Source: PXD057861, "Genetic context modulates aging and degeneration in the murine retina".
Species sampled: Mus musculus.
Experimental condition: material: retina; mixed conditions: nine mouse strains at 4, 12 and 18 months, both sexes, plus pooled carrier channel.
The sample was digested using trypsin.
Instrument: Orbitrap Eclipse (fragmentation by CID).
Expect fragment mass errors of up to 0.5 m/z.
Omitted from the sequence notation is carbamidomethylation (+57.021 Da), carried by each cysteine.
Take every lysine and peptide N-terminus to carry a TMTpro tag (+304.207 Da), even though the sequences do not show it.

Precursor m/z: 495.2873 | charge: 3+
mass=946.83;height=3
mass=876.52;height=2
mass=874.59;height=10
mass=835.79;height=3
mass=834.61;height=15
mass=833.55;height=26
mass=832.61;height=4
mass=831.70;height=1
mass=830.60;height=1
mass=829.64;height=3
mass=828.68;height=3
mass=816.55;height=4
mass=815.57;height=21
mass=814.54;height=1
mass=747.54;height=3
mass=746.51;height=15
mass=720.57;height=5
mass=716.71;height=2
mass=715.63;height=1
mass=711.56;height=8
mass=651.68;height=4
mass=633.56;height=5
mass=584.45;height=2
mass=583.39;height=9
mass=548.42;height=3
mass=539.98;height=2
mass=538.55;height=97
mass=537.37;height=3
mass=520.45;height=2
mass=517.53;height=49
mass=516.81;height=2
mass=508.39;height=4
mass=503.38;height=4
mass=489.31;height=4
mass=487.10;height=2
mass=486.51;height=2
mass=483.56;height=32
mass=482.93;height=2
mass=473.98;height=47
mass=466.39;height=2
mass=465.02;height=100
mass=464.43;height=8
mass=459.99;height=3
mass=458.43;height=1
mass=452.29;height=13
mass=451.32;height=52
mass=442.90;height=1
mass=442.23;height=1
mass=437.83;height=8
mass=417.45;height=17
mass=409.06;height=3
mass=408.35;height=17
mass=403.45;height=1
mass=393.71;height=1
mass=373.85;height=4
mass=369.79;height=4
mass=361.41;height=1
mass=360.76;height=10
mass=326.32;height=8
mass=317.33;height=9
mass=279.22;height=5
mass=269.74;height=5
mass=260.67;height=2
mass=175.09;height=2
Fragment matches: y2 = 538.55; y2^2 = 269.74; y3 = 651.68; y3^2 = 326.32; y4^2 = 369.79; y6^2 = 516.81; b2 = 583.39; b3 = 746.51; b4 = 833.55; b4^2 = 417.45; b5^2 = 473.98; b6^2 = 517.53; y2-H2O = 520.45; y3-H2O = 633.56; y4-H2O = 720.57; y4-H2O^2 = 360.76; b4-H2O = 815.57; b4-H2O^2 = 408.35; b5-H2O^2 = 465.02; y1 or y5^2 = 451.32; b2 13C = 584.45; b3 13C = 747.54; b4-H2O 13C = 816.55; b4 13C = 834.61
Peptide call: FMYSLSK
Probability: 0.99
Calculated monoisotopic mass: 1482.8402 Da; Error: -0.1 ppm; Matched intensity: 76%; Bonds covered: 6 of 6; Source protein: Rod cGMP-specific 3',5'-cyclic phosphodiesterase subunit alpha (Pde6a, P27664); Location: 545-551; Protein's organism: Mus musculus; Neutral mass: 1482.840 Da